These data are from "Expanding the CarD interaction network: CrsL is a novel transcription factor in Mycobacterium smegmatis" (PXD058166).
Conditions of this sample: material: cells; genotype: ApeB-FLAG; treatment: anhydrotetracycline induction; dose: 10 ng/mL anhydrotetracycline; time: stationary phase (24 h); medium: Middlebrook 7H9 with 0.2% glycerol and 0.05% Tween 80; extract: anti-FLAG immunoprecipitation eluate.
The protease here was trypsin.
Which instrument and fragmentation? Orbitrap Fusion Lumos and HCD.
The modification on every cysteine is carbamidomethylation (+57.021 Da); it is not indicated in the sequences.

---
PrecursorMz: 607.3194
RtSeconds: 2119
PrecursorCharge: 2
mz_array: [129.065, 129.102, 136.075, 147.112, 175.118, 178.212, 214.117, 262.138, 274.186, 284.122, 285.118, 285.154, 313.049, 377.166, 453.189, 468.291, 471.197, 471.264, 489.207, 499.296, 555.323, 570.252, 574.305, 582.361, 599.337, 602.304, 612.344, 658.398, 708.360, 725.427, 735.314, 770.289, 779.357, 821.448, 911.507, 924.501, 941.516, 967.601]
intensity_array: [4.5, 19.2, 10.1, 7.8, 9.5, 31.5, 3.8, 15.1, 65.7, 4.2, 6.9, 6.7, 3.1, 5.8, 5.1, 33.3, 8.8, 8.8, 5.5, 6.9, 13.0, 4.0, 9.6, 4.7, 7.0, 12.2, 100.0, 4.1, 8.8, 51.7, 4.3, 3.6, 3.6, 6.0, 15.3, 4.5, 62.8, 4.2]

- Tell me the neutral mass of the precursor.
  Computed: 1212.624 Da. Method: (m/z − 1.00728) × 2.

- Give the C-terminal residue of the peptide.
  Arginine (R)

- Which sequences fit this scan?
  AGSSWLGSPPVR (99%)

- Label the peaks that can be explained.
  129.065  b2+
175.118  y1+
274.186  y2+
285.118  b4-H2O+
468.291  y4+
471.197  b5-H2O+
489.207  b5+
555.323  y5+
612.344  y6+
725.427  y7+
911.507  y8+